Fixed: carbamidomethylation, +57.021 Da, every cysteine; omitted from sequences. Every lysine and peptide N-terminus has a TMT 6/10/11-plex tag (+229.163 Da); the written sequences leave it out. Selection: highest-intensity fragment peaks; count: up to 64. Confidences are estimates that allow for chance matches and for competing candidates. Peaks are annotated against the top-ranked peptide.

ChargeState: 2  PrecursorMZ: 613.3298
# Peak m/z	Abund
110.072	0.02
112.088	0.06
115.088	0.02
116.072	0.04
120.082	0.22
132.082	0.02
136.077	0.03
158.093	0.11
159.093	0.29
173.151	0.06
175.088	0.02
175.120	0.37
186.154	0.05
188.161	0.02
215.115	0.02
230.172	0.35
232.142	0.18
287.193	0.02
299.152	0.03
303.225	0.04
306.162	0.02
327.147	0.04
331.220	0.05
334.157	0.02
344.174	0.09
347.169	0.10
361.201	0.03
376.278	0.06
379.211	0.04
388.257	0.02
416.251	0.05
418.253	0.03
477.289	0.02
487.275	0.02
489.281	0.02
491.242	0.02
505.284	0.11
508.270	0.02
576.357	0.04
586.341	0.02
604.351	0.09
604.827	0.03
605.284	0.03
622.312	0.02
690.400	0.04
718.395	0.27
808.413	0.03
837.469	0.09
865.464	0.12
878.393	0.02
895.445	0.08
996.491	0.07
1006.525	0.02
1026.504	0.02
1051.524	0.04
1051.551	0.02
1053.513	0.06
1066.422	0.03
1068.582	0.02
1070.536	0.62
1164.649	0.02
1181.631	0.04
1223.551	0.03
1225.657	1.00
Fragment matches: 175.12: y_1, 361.20: y_2, 508.27: y_3, 622.31: y_4, 808.41: y_6, 895.45: y_7, 331.22: b_1, 418.25: b_2, 505.28: b_3, 604.35: b_4, 718.40: b_5, 865.46: b_6, 1051.55: b_7, 158.09: y_1-NH3, 344.17: y_2-NH3, 491.24: y_3-NH3, 605.28: y_4-NH3, 487.28: b_3-H2O, 586.34: b_4-H2O, 303.23: a_1, 477.29: a_3, 576.36: a_4, 690.40: a_5, 837.47: a_6, 604.83: precursor-NH3++, 1225.66: precursor, 112.09: immonium R-NH3, 120.08: immonium F, 159.09: immonium W, 230.17: tag ion
Candidates:
1) TSSVNFWR, probability 0.99
Molecular formula: C53[13C]4H85N14[15N]O15
Bond coverage: 7 of 7
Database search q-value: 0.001
Protein: GDP-mannose 4,6-dehydratase (gmd, Q0K7P5)
Position in protein: 37-44
Species: Cupriavidus necator
Measured neutral mass: 1224.645 Da

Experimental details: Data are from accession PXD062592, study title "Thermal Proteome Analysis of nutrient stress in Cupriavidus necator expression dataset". Species: Cupriavidus necator H16. Conditions of this sample: strain: H16; material: cells. Digestion enzyme: trypsin. Instrument for these spectra: Q Exactive. Fragment peaks have been charge-reduced to 1+ wherever their charge could be determined.